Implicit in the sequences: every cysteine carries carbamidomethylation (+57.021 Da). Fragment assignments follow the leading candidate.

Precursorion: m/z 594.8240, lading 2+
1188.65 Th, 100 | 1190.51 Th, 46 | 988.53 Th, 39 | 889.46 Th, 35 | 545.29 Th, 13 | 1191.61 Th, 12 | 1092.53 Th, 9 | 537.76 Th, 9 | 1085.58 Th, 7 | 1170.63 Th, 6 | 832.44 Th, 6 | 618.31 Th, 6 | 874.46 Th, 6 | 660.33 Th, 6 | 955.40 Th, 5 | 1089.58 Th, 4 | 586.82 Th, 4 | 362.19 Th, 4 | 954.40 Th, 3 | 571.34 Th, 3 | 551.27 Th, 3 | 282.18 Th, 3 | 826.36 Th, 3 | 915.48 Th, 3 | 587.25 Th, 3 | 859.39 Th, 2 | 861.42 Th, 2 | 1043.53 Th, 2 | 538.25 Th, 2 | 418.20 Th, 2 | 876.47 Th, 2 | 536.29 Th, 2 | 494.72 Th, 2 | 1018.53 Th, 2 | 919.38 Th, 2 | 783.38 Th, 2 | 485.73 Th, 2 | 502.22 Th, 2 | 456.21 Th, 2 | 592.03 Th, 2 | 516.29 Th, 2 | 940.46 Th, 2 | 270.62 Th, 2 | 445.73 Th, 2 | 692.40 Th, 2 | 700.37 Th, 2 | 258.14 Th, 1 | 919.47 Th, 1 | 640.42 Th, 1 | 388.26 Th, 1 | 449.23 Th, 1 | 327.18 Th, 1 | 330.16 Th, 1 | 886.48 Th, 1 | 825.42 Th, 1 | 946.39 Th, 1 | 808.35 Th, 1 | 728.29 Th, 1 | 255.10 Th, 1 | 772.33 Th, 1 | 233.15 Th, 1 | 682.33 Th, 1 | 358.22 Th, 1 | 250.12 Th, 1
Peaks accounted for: 388.26 y3+, 618.31 y5+, 832.44 y6+, 889.46 y7+, 988.53 y8+, 1089.58 y9+, 545.29 y9++, 571.34 b5+, 258.14 y2-NH3+, 536.29 y9-H2O++, 282.18 b3-H2O+, 783.38 b7-H2O+, 449.23 b8-NH3++, 1188.65 p+, 502.22 int GK[+86.0368]DD
Best match: VTVGK[+86.0368]DDIQK, 90%
Calculated mass: 1187.6398 Da
Share of listed intensity explained: 54%
From protein: Myosin-11 (Myh11, O08638)
Protein positions: 69-78
Protein's organism: Mus musculus
Observed mass: 1187.633 Da

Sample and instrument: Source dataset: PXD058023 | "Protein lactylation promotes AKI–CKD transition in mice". In terms of species, the sample is from Mus musculus. The sample: material: kidney. The protease here was trypsin. Acquisition instrument: timsTOF Pro. Fragment m/z values are singly charged equivalents where a charge could be assigned, and as recorded otherwise.